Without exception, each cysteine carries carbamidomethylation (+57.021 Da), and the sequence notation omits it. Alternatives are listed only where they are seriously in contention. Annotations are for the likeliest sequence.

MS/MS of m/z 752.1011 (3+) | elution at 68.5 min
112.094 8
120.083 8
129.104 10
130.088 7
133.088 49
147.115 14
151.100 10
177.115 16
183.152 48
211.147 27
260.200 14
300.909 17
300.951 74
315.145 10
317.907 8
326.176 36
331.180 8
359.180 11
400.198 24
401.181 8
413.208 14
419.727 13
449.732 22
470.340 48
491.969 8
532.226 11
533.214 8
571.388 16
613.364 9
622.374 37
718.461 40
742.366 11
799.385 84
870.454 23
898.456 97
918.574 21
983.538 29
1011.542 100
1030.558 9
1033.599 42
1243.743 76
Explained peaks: 147.115: y1 +K, 260.200: y2 +L, 470.340: y4 +PI, 571.388: y5 +T, 718.461: y6 +F, 918.574: y8 +SI, 1033.599: y9 +D, 1243.743: y11 +PI, 622.374: y11++, 401.181: b3 +RED, 532.226: b4 +M, 315.145: b5++ +P, 742.366: b6 +I, 799.385: b7 +G, 400.198: b7++, 898.456: b8 +V, 449.732: b8++, 1011.542: b9 +L, 129.104: y1-H2O, 130.088: y1-NH3, 613.364: y11-H2O++, 183.152: int PI-CO, 211.147: int PI, 326.176: int PID, 413.208: int PIDS, 120.083: Imm-F
Hits:
1. REDMPIGVLPIDSIFTPILK - 0.99
Monoisotopic mass: 2253.2443 Da; Error: +16.5 ppm; Share of listed intensity explained: 74%; Cleavages seen: 14 of 19; Species: Brochothrix thermosphacta; Observed mass: 2253.281 Da

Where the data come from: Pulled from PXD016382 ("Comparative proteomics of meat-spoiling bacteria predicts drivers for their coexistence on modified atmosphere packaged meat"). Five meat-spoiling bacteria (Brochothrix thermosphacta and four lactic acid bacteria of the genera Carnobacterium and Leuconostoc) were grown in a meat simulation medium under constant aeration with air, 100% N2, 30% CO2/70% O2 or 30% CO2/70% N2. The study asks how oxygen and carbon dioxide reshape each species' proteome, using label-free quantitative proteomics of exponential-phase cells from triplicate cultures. Sample conditions: material: bacterial cells; medium: meat simulation medium; time: exponential growth phase. Proteins were cut into peptides with trypsin. Which instrument and fragmentation? Q Exactive HF-X and HCD.